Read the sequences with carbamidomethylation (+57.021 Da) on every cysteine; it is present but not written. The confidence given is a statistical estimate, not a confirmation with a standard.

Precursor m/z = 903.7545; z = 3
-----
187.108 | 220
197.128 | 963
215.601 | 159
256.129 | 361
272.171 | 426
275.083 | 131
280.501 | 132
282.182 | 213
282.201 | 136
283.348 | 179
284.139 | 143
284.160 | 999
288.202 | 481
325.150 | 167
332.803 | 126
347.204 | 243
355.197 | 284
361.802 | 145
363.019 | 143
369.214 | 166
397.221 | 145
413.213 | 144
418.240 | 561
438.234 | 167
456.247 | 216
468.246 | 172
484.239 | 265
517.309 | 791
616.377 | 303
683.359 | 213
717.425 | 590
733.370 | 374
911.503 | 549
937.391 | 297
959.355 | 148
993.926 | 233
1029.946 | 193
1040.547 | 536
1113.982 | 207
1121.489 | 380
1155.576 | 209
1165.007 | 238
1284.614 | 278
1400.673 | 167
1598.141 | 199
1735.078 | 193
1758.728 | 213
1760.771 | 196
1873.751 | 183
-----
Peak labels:
347.204  y3
418.240  y4
517.309  y5
616.377  y6
717.425  y7
911.503  y9
1040.547  y10
1155.576  y11
1284.614  y12
1758.728  y16
1873.751  y17
937.391  y17^2
993.926  y18^2
1121.489  y21^2
1165.007  y22^2
282.182  b3
187.108  int(VS)
197.128  int(PV)
256.129  int(PSA)
284.160  int(PVS)
369.214  int(PSAL)
468.246  int(PVSPS)
484.239  int(PSALD)
Candidate: AIPVSPSALDDDEDEDEGHTVVATAR 0.99
PTMs: none
Calculated mass: 2708.2413 Da
Share of listed intensity explained: 63%
Backbone bonds with an ion: 15 of 25
From protein: Zona occludens protein 1 (tjp1a, A0A8C4HU27)
Neutral mass: 2708.242 Da

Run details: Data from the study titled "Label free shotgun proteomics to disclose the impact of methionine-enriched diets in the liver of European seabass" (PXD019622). Organism: Dicentrarchus labrax. Experimental condition: material: liver; time: 85 days of feeding. Proteins were proteolysed with trypsin. Spectrometer: Q Exactive.